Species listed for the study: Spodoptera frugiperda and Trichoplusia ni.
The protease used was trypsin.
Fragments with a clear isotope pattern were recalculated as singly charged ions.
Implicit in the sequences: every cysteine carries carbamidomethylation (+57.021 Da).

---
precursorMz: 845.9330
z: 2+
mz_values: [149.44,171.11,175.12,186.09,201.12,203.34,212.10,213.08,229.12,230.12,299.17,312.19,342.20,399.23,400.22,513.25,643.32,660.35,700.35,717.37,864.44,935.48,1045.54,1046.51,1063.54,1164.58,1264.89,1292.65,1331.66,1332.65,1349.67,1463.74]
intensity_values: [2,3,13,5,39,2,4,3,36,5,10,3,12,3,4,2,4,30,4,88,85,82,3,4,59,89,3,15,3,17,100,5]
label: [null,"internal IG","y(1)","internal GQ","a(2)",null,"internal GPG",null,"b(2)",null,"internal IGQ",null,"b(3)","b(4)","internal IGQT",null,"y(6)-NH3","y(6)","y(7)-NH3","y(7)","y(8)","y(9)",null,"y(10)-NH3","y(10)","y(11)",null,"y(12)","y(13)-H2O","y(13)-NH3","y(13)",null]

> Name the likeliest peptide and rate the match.
DIIGQTQAFGPGSMLR
ID confidence: confident, 99%